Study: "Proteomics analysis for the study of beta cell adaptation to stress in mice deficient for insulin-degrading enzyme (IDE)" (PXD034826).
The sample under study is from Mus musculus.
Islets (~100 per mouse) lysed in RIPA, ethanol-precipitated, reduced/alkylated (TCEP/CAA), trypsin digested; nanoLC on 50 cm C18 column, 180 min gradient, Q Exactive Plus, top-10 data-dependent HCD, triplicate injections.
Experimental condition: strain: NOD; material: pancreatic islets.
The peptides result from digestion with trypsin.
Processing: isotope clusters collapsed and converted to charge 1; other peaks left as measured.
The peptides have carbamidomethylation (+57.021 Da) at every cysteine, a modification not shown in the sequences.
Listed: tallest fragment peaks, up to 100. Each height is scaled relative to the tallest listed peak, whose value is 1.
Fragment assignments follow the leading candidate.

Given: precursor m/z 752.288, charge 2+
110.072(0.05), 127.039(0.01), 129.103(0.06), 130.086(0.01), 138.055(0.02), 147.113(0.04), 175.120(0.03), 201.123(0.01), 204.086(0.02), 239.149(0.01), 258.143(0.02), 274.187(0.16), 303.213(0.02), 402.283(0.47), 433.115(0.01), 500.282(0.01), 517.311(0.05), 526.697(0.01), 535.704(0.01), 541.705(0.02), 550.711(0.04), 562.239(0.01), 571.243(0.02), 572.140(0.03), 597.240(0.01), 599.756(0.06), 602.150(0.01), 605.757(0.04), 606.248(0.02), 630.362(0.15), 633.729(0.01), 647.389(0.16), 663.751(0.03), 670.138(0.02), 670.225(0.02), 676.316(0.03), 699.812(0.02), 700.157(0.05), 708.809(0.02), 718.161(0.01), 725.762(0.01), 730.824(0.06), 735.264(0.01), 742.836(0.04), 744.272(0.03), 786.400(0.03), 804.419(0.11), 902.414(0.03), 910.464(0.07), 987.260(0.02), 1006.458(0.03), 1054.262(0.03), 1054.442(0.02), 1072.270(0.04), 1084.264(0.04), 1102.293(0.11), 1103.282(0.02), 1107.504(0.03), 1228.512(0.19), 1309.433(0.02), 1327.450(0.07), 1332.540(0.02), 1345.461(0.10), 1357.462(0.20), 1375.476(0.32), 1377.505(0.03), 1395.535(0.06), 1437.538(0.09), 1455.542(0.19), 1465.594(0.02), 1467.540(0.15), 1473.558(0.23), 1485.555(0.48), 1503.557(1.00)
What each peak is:
mz,ion
147.113,y1
303.213,y2
402.283,y3
517.311,y4
804.419,y7
1054.442,y9
571.243,y10^2+
1228.512,y11
700.157,b6
987.260,b9
1102.293,b10
1357.462,b12
129.103,y1-H2O
130.086,y1-NH3
500.282,y4-NH3
786.400,y7-H2O
562.239,y10-H2O^2+
605.757,y11-H2O^2+
606.248,y11-NH3^2+
663.751,y12-NH3^2+
670.225,b12-H2O^2+
Matches:
1) CDSSPDSAEDVRK and a calcium ion in place of two protons (+37.947 Da), position not fixed by the fragments (confidence 0.90)
Protein's organism: Bos taurus; Precursor neutral mass: 1502.561 Da